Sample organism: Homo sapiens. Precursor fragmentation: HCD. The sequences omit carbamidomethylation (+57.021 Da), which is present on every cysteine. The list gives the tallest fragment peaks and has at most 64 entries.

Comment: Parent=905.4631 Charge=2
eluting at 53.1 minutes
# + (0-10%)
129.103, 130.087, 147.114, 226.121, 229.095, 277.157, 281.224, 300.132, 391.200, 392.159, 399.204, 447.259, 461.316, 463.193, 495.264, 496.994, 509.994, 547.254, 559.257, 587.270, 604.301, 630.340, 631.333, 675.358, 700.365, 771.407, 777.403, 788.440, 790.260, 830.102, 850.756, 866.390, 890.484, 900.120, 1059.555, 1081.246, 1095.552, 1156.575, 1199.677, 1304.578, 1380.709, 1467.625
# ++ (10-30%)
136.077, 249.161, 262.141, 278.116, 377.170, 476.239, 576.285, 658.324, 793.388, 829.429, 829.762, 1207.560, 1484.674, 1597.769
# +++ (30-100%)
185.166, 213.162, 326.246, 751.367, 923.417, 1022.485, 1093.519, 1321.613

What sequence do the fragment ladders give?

The precursor is at m/z 905.4631, its charge is 2+, and its neutral mass is 1808.912 Da.

From a start of water plus a proton (19.018), the y ions read from the C-terminal end:
y1 147.114: +128.096 = K
y2 262.141: +115.027 = D
y3 377.170: +115.029 = D
y4 476.239: +99.069 = V
y5 604.301: +128.062 = Q
y6 751.367: +147.066 = F
y7 866.390: +115.023 = D
y8 923.417: +57.027 = G
y9 1022.485: +99.068 = V
y10 1093.519: +71.034 = A
y11 1207.560: +114.041 = N
y12 1321.613: +114.053 = N
y13 1484.674: +163.061 = Y
y14 1597.769: +113.095 = L/I
Last y -> MH+ (whole peptide): 212.15 = possibly L/I + V

b ions: N-terminus first, starting mass one proton (1.007):
b2 213.162: +212.155 = possibly L/I + V
b3 326.246: +113.084 = L/I
b? 788.440: +462.194 = a stretch of undetermined residues
b? 1059.555: +271.115 = possibly D + R

Together the steps give [212.155]LYNNAVGDFQVDDK, with each open stretch written as its mass. L = Leu or Ile.

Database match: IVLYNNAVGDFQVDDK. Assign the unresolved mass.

The gap of 212.155 is IV, calculated 212.152.
Total: 1808.894 Da calculated, 1808.912 Da from the precursor.

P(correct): 0.99
Explained peaks:
  129.103 y(1)-H2O
  130.087 y(1)-NH3
  136.077 Imm-Y
  147.114 y(1)
  185.166 a(2)
  213.162 b(2)
  229.095 internal-NN
  249.161 internal-LY-CO
  262.141 y(2)
  277.157 internal-LY
  278.116 internal-YN
  300.132 internal-NNA
  326.246 b(3)
  377.170 y(3)
  391.200 internal-LYN
  392.159 internal-YNN
  399.204 internal-NNAV
  463.193 internal-YNNA
  476.239 y(4)
  587.270 y(5)-NH3
  604.301 y(5)
  700.365 b(6)-NH3
  751.367 y(6)
  771.407 b(7)-NH3
  788.440 b(7)
  866.390 y(7)
  923.417 y(8)
  1022.485 y(9)
  1059.555 b(10)
  1093.519 y(10)
  1207.560 y(11)
  1304.578 y(12)-NH3
  1321.613 y(12)
  1484.674 y(13)
  1597.769 y(14)